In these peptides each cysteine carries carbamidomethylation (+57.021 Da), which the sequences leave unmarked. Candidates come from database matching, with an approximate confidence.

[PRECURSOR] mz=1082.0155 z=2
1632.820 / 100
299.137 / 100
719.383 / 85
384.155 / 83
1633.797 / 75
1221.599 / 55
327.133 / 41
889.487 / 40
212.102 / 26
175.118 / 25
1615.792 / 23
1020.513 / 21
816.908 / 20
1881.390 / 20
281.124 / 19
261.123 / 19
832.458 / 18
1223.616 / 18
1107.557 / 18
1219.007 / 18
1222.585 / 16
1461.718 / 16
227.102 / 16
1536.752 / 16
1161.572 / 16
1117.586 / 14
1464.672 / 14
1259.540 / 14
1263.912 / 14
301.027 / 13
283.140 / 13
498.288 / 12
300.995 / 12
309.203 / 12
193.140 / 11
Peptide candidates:
- YYGFPGGSINSMGLPNLGYR, probability 99%
Modified residues: none; Monoisotopic mass: 2162.0255 Da; Explained intensity: 65%; Bonds covered: 10 of 19; Protein match: Dihydroorotate dehydrogenase (pyrD, A0A0K2G972); Organism: Nitrospira moscoviensis; Measured neutral mass: 2162.016 Da; Order not shown by the fragments: P5-I9, P15-Y19
Assignments: y1 = 175.118, internal PN = 212.102, a2 = 299.137, b2 = 327.133, b3 = 384.155, y6 = 719.383, y16++ = 816.908, y7 = 832.458, y8 = 889.487, y9 = 1020.513, y10 = 1107.557, y11 = 1221.599, y14-NH3 = 1461.718, y16-NH3 = 1615.792, y16 = 1632.820

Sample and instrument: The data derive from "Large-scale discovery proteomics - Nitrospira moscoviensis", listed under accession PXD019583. organism=Nitrospira moscoviensis. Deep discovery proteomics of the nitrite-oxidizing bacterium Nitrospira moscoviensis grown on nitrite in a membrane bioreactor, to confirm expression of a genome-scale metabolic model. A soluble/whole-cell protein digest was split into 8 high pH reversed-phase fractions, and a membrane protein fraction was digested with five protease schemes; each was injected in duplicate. Sample details: run type: fraction series; strain: M-1; genome: NZ_CP011801.1; material: cells; medium: NOB mineral salts medium with nitrite; setting: membrane bioreactor, steady state; extract: soluble protein fraction, high pH reversed-phase fractionated; fraction: high pH fraction 7. Protein digestion was performed with trypsin. Instrument of acquisition: Q Exactive.